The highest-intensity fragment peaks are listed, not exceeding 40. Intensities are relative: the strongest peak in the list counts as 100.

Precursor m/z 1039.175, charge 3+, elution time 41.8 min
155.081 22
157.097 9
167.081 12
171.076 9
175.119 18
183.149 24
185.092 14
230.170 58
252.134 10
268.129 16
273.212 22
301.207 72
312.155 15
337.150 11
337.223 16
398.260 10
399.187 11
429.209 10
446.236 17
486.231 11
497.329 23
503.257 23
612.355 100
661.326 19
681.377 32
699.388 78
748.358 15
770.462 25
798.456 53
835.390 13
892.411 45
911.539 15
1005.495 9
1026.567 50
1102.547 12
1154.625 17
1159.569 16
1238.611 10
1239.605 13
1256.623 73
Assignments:
175.12 y1
446.24 y4
503.26 y5
252.13 y5^2+
661.33 y7
748.36 y8
835.39 y9
892.41 y10
1005.50 y11
1102.55 y12
1159.57 y13
1256.62 y14
301.21 b1
398.26 b2
497.33 b3
612.36 b4
699.39 b5
798.46 b6
911.54 b7
1026.57 b8
1154.63 b9
429.21 y4-NH3
486.23 y5-NH3
1238.61 y14-H2O
1239.61 y14-NH3
681.38 b5-H2O
273.21 a1
770.46 a6
155.08 internal PG
157.10 internal PS-CO
167.08 internal PS-H2O
185.09 internal PS
312.16 internal PVD
399.19 internal PVDS
230.17 cleaved tag
Match: [TMT6plex]-APVDSVLDQPSTSMSDPGPLGSSGTGPSSR
Conf.: secure, 99%
Chemical formula: C126[13C]4H212N35[15N]O50S; Explained intensity: 93%; Cleavages seen: 20 of 29; Species: Rattus norvegicus; Measured neutral mass: 3114.503 Da

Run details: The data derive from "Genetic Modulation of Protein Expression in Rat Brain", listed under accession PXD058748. Source organism: Rattus norvegicus. Experimental condition: material: whole brain. Enzymatic digestion was performed using trypsin. The instrument in this experiment was Orbitrap Fusion; ions were fragmented by HCD.